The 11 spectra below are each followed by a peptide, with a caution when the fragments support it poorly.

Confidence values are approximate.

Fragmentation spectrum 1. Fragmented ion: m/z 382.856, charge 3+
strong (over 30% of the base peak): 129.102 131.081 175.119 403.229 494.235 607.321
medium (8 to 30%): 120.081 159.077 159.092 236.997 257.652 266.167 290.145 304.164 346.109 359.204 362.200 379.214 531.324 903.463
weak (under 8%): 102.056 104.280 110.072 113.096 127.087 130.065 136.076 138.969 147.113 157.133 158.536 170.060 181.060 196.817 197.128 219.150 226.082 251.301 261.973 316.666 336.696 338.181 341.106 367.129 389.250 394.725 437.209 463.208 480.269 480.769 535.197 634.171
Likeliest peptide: ENDAWKIDR (prob. 0.99)
Identified fragments: 102.056 [a(1)]; 159.092 [imm W]; 175.119 [y(1)]; 226.082 [b(2)-H2O]; 257.652 [y(4)-NH3 2+]; 266.167 [y(4) 2+]; 290.145 [y(2)]; 341.106 [b(3)-H2O]; 359.204 [y(5) 2+]; 394.725 [y(6) 2+]; 403.229 [y(3)]; 531.324 [y(4)]; 903.463 [y(7)]

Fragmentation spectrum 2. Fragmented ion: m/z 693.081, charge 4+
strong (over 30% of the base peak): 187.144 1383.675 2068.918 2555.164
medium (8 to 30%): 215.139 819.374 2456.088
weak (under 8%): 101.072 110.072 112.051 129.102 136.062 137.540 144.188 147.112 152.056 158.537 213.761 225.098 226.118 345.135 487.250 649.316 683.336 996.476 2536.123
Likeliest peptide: TIVSDGKPQTDNDTGMISYKDANGNK (prob. 0.60)
Identified fragments: 101.072 [imm Q]; 129.102 [y(1)-H2O]; 147.112 [y(1)]; 187.144 [a(2)]; 215.139 [b(2)]; 226.118 [internal PQ]; 649.316 [y(12) 2+]; 819.374 [y(23) 3+]; 996.476 [y(9)]; 2068.918 [y(19)]; 2456.088 [y(23)]; 2555.164 [y(24)]

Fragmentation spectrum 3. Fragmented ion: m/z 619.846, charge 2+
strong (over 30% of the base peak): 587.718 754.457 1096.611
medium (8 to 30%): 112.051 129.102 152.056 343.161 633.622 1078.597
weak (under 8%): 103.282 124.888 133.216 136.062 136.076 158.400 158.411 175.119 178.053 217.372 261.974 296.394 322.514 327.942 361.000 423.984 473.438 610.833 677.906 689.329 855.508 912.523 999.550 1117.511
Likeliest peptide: AAPSGTPVLVNGR (prob. 0.99)
Identified fragments: 175.119 [y(1)]; 343.161 [internal PSGT]; 610.833 [precursor-H2O 2+]; 754.457 [y(7)]; 855.508 [y(8)]; 912.523 [y(9)]; 999.550 [y(10)]; 1078.597 [y(11)-H2O]; 1096.611 [y(11)]

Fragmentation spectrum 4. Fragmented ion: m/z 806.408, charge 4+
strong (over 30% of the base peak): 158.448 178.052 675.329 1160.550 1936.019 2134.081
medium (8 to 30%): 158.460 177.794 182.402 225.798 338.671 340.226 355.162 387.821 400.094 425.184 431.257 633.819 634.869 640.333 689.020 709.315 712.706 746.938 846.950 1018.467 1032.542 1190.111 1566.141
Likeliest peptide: VRPGVQVKAQEVTADNNQQAASGAQPEQSKS (prob. 0.60)
Identified fragments: 355.162 [internal QPE]; 431.257 [b(12) 3+]; 675.329 [y(6)]; 846.950 [b(16) 2+]; 1018.467 [y(10)]; 1160.550 [y(12)]; 2134.081 [b(20)]

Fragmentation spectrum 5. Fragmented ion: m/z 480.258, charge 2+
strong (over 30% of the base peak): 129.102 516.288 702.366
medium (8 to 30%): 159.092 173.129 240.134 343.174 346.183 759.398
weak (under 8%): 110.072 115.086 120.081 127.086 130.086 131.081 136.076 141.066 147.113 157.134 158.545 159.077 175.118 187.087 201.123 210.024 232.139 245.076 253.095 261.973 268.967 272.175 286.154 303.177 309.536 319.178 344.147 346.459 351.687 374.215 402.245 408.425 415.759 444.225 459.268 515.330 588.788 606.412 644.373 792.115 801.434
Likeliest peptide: ASVWGINGR (prob. 0.98)
Identified fragments: 131.081 [a(2)]; 141.066 [b(2)-H2O]; 159.077 [b(2)]; 159.092 [imm W]; 175.118 [y(1)]; 232.139 [y(2)]; 240.134 [b(3)-H2O]; 286.154 [internal VW]; 343.174 [y(6)-NH3 2+]; 346.183 [y(3)]; 351.687 [y(6) 2+]; 444.225 [b(4)]; 459.268 [y(4)]; 516.288 [y(5)]; 702.366 [y(6)]; 801.434 [y(7)]

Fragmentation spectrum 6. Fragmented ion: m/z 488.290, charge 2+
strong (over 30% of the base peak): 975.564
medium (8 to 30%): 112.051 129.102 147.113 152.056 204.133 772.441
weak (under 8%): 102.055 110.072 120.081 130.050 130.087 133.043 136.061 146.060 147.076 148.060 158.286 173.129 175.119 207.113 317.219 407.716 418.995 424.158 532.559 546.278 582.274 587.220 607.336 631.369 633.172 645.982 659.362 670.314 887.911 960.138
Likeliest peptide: FRQNLLGK (prob. 0.80)
Identified fragments: 120.081 [imm F]; 129.102 [y(1)-H2O]; 130.087 [y(1)-NH3]; 147.113 [y(1)]; 204.133 [y(2)]; 317.219 [y(3)]; 546.278 [b(4)]; 631.369 [a(5)]; 659.362 [b(5)]; 772.441 [b(6)]

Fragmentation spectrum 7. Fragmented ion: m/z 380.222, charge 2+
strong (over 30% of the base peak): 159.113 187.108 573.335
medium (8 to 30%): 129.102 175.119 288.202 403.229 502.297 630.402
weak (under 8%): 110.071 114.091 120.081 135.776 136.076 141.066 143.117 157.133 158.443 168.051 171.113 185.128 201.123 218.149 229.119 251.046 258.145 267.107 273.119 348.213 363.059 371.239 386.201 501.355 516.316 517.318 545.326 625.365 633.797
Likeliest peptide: SVAVLDR (prob. 0.65)
Identified fragments: 143.117 [internal VA-CO]; 159.113 [a(2)]; 171.113 [internal VA]; 175.119 [y(1)]; 187.108 [b(2)]; 201.123 [internal LD-CO]; 229.119 [internal LD]; 258.145 [b(3)]; 273.119 [y(2)-NH3]; 386.201 [y(3)-NH3]; 403.229 [y(3)]; 502.297 [y(4)]; 573.335 [y(5)]

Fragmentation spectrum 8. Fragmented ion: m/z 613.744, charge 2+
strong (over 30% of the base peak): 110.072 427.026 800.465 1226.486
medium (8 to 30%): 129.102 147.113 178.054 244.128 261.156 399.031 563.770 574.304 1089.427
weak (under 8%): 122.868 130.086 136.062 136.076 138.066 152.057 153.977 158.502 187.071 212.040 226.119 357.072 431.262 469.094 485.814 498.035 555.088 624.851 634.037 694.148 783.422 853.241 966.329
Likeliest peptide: no reliable match

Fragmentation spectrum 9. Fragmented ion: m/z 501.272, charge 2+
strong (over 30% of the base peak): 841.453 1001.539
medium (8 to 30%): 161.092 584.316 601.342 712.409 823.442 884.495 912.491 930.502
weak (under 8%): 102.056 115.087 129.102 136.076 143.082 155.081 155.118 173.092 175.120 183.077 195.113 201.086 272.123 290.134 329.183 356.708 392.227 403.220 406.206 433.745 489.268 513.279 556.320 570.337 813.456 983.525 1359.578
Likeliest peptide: AIASQQIDR (prob. 0.30)
Identified fragments: 175.120 [y(1)]; 513.279 [y(4)-H2O]; 712.409 [b(7)]; 912.491 [y(8)-H2O]; 930.502 [y(8)]; 1001.539 [precursor]

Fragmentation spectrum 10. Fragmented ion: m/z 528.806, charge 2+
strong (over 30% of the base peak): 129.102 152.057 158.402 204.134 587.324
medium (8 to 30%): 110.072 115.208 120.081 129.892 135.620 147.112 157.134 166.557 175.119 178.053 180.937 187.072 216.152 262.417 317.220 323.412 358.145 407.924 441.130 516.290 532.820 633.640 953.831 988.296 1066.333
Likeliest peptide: none found

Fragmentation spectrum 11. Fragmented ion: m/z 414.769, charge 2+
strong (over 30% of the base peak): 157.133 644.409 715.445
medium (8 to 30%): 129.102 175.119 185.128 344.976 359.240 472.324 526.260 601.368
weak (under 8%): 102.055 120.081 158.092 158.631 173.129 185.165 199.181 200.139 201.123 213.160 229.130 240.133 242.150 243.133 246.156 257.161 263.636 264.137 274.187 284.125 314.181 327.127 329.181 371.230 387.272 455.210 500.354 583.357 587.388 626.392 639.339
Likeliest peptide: KAEILVR (prob. 0.75)
Identified fragments: 102.055 [imm E]; 158.092 [y(1)-NH3]; 175.119 [y(1)]; 200.139 [b(2)]; 257.161 [y(2)-NH3]; 274.187 [y(2)]; 329.181 [b(3)]; 387.272 [y(3)]; 500.354 [y(4)]

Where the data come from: Origin (species): Escherichia coli. Protease for the digest: trypsin. These spectra were measured on Q Exactive Plus. Multiply charged fragments may be listed at their singly charged m/z, since the data were charge-deconvoluted.